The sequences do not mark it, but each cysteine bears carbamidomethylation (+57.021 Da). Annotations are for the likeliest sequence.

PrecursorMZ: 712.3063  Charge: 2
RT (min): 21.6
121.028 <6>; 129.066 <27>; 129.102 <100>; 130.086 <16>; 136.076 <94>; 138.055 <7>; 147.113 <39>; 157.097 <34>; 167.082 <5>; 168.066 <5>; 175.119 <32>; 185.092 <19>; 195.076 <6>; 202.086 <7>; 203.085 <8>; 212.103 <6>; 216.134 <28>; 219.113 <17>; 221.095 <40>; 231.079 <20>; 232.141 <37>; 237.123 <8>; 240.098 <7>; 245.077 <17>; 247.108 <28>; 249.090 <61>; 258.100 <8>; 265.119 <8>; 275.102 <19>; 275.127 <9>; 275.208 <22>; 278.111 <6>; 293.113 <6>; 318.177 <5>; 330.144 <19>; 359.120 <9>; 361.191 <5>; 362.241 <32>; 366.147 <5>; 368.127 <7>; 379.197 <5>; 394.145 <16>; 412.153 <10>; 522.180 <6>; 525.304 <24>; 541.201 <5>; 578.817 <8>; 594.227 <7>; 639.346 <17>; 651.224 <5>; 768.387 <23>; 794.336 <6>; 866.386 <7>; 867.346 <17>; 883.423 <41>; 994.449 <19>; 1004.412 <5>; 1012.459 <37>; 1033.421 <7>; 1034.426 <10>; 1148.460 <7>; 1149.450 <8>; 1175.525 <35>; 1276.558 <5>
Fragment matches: 129.10 [y1-H2O] | 130.09 [y1-NH3] | 136.08 [imm(Y)] | 147.11 [y1] | 185.09 [b2-CH4SO] | 216.13 [internal SK] | 221.10 [a2] | 231.08 [b2-H2O] | 237.12 [internal TY-CO] | 245.08 [internal ED] | 247.11 [internal TY-H2O] | 249.09 [b2] | 265.12 [internal TY] | 275.10 [internal YE-H2O] | 275.21 [y2] | 278.11 [internal NY] | 293.11 [internal YE] | 359.12 [internal DEN] | 362.24 [y3] | 379.20 [internal YSK] | 394.15 [b3-H2O] | 412.15 [b3] | 522.18 [internal DENY] | 525.30 [y4] | 541.20 [b4] | 639.35 [y5] | 768.39 [y6] | 866.39 [y7-NH3] | 883.42 [y7] | 994.45 [y8-H2O] | 1012.46 [y8] | 1175.53 [y9] | 1276.56 [y10]
Possible sequences:
* M[+15.9949]TYEDENYSKK, near certain
PTMs: oxidation on M1; Monoisotopic mass: 1422.5973 Da; Bond coverage: 10 of 10; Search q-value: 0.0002; Order taken from the database: none

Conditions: The sample was prepared from Treponema denticola ATCC 35405. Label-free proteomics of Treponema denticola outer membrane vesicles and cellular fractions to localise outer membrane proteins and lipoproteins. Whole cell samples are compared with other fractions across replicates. Sample details: strain: ATCC 35405. Digestion of the proteins employed trypsin. Run on Q Exactive.